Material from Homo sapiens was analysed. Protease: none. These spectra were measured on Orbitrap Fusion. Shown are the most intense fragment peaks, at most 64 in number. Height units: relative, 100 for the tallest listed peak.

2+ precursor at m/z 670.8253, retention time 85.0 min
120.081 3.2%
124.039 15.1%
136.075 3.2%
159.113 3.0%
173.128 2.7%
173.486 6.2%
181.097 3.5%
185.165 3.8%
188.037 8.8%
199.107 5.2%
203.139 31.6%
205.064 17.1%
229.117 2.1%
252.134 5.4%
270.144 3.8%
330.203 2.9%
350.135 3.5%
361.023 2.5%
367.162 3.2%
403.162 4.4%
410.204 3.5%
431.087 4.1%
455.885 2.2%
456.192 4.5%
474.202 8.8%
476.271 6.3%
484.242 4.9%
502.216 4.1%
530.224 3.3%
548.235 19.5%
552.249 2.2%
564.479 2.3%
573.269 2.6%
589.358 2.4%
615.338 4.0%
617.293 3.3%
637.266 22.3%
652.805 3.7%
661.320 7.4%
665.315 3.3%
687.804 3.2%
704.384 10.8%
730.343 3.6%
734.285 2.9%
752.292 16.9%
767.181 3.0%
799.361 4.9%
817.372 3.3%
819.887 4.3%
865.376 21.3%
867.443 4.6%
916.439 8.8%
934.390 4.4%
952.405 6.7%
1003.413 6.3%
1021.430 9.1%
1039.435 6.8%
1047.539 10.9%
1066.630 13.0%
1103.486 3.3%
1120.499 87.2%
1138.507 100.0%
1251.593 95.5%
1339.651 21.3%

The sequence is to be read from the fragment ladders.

Precursor record: m/z 670.8253 | charge 2+ | neutral mass 1339.636 Da.

y series, reading in from the C-terminus, initial value water plus a proton (19.018):
y2 203.139: +184.121 = maybe A + L/I; order not shown
y(n) 476.271: +273.132 = an unread stretch
y(n) 589.358: +113.087 = L/I
y(n) 704.384: +115.026 = D
y(n) 867.443: +163.059 = Y
Beyond the last y ion, up to the whole peptide (MH+): 473.20 = an unread stretch

b series, read from the N-terminus, beginning at a proton (1.007):
b2 205.064: +204.057 = maybe C + T, or G + M(+15.99); order not shown
b4 403.162: +198.098 = maybe P + T; order not shown
b5 474.202: +71.040 = A
b6 637.266: +163.064 = Y
b7 752.292: +115.026 = D
b8 865.376: +113.084 = L/I
b9 952.405: +87.029 = S
b10 1039.435: +87.030 = S
b11 1138.507: +99.072 = V
b12 1251.593: +113.086 = L/I
Spacing between the final b ion and MH+ minus water: 71.04 = A

What the steps support is (204.057 Da)(198.098 Da)AYDLSSVLA; they leave the rest open. Leu and Ile weigh the same, so both are written L.

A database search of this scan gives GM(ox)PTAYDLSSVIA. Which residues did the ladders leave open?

GM(ox) accounts for the 204.057 gap (calc. 204.057).
PT accounts for the 198.098 gap (calc. 198.100).
The peptide's calculated mass is 1339.633 Da.

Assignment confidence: 0.99
Peak identities: 203.139 y2; 476.271 y5; 589.358 y6; 704.384 y7; 867.443 y8; 205.064 b2; 403.162 b4; 474.202 b5; 637.266 b6; 752.292 b7; 865.376 b8; 952.405 b9; 1039.435 b10; 1138.507 b11; 1251.593 b12; 410.204 b5-CH4SO; 456.192 b5-H2O; 573.269 b6-CH4SO; 734.285 b7-H2O; 934.390 b9-H2O; 1021.430 b10-H2O; 1120.499 b11-H2O; 181.097 int. PT-H2O; 199.107 int. PT; 229.117 int. DL; 252.134 int. PTA-H2O; 270.144 int. PTA; 350.135 int. AYD; 548.235 int. PTAYD; 661.320 int. PTAYDL; 136.075 immonium Y